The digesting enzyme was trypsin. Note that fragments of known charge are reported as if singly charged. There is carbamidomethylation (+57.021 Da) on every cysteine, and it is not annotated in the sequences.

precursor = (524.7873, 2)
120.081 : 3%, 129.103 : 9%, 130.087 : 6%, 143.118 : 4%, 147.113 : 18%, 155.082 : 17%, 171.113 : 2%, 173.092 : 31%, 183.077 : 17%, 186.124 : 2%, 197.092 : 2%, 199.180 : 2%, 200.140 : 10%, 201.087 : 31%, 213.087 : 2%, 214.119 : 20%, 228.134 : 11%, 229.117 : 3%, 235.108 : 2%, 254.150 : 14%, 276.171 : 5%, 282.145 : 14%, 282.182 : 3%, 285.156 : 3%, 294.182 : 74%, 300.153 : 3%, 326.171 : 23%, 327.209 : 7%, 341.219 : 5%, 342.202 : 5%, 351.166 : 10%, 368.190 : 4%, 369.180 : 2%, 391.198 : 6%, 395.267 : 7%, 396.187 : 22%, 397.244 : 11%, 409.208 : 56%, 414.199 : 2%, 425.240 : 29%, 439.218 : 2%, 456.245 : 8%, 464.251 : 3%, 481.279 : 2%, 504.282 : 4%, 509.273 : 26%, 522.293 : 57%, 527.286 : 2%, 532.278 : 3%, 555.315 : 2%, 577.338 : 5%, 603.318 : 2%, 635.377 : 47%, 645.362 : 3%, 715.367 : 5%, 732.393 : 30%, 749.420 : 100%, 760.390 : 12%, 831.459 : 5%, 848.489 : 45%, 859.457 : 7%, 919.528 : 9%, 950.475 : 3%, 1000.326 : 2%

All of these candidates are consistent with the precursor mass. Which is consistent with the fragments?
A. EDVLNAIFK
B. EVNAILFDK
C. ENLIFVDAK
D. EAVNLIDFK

EAVNLIDFK (D). The counts of b and y ions that match are 3 for A, 8 for B, 2 for C and 12 for D.

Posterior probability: 99%
Peaks accounted for:
147.113 → y1
294.182 → y2
409.208 → y3
522.293 → y4
635.377 → y5
749.420 → y6
848.489 → y7
919.528 → y8
201.087 → b2
300.153 → b3
414.199 → b4
527.286 → b5
129.103 → y1-H2O
130.087 → y1-NH3
276.171 → y2-H2O
391.198 → y3-H2O
504.282 → y4-H2O
732.393 → y6-NH3
831.459 → y7-NH3
183.077 → b2-H2O
282.145 → b3-H2O
396.187 → b4-H2O
509.273 → b5-H2O
173.092 → a2
143.118 → int AV-CO
171.113 → int AV
186.124 → int VN-CO
200.140 → int NL-CO
214.119 → int VN
228.134 → int NL
229.117 → int ID
285.156 → int AVN
341.219 → int NLI
342.202 → int LID
456.245 → int NLID
120.081 → Imm-F